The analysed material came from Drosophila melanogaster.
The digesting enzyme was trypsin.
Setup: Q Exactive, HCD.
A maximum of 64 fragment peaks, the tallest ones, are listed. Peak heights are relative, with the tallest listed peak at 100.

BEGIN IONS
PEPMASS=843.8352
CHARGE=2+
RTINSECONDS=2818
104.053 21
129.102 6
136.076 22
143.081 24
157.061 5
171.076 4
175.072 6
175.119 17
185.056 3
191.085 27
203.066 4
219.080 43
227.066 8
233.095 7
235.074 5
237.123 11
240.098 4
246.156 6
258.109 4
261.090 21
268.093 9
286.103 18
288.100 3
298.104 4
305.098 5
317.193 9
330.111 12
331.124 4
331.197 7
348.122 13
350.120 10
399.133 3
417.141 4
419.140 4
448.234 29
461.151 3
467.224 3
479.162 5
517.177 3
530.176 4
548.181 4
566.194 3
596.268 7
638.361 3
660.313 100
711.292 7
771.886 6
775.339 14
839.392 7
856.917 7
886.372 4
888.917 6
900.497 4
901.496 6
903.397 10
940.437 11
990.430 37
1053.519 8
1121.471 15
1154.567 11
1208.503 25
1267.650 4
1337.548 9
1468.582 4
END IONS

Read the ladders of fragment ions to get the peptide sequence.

For the precursor at m/z 843.8352 in charge state 2+, the neutral mass is 1685.656 Da.

y ions in order from the C-terminus, measured from water plus a proton (19.018):
y1 175.119: +156.101 = R
y2 246.156: +71.037 = A
y3 317.193: +71.037 = A
y4 448.234: +131.041 = M
y6 660.313: +212.079 = a gap that could be D + P
y7 775.339: +115.026 = D
y8 903.397: +128.058 = Q
y9 990.430: +87.033 = S
y10 1121.471: +131.041 = M
y11 1208.503: +87.032 = S
y12 1337.548: +129.045 = E
y13 1468.582: +131.034 = M
Step from the last y ion to MH+: 218.08 = a gap that could be A + M(+15.99), or M + S

Start at 1.007 (a proton) and follow the b series from the N-terminus:
b2 219.080: +218.073 = a gap that could be A + M(+15.99), or M + S
b3 350.120: +131.040 = M
b4 479.162: +129.042 = E
b5 566.194: +87.032 = S

Sequence with mass gaps: [gap 218.073]MESMSQD[gap 212.079]MAAR.

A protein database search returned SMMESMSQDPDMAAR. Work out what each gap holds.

- SM: calculated 218.073, observed 218.073
- PD: calculated 212.080, observed 212.079
Whole peptide: calculated 1685.652 Da, measured 1685.656.

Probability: 99%
Marked peaks: 104.053 (immonium M) | 143.081 (internal AA) | 175.119 (y1) | 191.085 (a2) | 219.080 (b2) | 233.095 (internal ME-CO) | 246.156 (y2) | 261.090 (internal ME) | 317.193 (y3) | 330.111 (internal MES-H2O) | 331.124 (internal SQD) | 348.122 (internal MES) | 350.120 (b3) | 448.234 (y4) | 461.151 (b4-H2O) | 479.162 (b4) | 548.181 (b5-H2O) | 566.194 (b5) | 660.313 (y6) | 775.339 (y7) | 886.372 (y8-NH3) | 903.397 (y8) | 990.430 (y9) | 1121.471 (y10) | 1208.503 (y11) | 1337.548 (y12) | 1468.582 (y13)